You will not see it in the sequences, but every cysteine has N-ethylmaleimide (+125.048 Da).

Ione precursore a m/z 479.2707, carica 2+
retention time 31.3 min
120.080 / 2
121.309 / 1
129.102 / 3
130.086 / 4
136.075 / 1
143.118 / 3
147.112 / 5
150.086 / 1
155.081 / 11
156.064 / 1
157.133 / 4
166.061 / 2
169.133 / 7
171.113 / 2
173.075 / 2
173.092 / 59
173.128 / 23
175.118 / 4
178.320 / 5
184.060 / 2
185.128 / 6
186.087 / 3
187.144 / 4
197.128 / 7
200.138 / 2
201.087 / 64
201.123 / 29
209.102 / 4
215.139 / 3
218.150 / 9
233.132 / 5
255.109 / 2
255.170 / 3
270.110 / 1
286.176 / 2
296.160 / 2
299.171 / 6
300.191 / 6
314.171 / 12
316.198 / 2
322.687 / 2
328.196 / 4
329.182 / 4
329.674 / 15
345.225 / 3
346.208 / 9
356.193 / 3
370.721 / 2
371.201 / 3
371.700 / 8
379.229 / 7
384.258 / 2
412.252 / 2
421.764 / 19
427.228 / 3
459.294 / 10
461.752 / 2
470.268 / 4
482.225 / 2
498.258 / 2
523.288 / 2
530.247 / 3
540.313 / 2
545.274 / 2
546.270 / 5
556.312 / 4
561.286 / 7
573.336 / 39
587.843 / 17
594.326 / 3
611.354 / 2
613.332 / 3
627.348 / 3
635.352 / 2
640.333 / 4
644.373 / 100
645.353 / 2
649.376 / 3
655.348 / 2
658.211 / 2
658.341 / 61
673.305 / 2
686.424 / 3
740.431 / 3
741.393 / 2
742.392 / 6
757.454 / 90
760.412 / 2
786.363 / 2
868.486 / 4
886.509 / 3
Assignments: 147.112 (y1 +K), 218.150 (y2 +A), 346.208 (y3 +Q), 459.294 (y4 +L), 573.336 (y5 +N), 644.373 (y6 +A), 322.687 (y6(2+)), 757.454 (y7 +I), 379.229 (y7(2+)), 886.509 (y8 +E), 201.087 (b2 +AE), 314.171 (b3 +I), 129.102 (y1-H2O), 130.086 (y1-NH3), 200.138 (y2-H2O), 201.123 (y2-NH3), 328.196 (y3-H2O), 329.182 (y3-NH3), 556.312 (y5-NH3), 627.348 (y6-NH3), 740.431 (y7-NH3), 370.721 (y7-NH3(2+)), 868.486 (y8-H2O), 296.160 (b3-H2O), 482.225 (b5-NH3), 594.326 (b6-H2O), 173.092 (a2), 286.176 (a3), 470.268 (precursor-H2O(2+)), 157.133 (int(IA-CO)), 185.128 (int(IA)), 186.087 (int(AN)), 299.171 (int(IAN)), 356.193 (int(NLQ)), 412.252 (int(IANL)), 427.228 (int(ANLQ))
Peptide: AEIANLQAK [99%]
Explained intensity: 64%
Bond coverage: 8 of 8
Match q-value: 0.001
Residues the ladder does not order: none

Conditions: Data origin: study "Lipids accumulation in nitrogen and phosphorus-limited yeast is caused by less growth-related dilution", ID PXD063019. Species in the dataset: Yarrowia lipolytica and Rhodotorula toruloides. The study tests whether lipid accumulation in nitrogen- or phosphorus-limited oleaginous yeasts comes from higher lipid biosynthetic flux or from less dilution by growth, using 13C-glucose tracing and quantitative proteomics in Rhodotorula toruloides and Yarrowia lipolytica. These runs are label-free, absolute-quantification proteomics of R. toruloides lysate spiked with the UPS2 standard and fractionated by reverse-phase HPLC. Experimental condition: strain: IFO0880; material: cells; method: label-free data-dependent acquisition, Orbitrap Fusion Lumos. Protease used: trypsin. How were the ions fragmented? By HCD.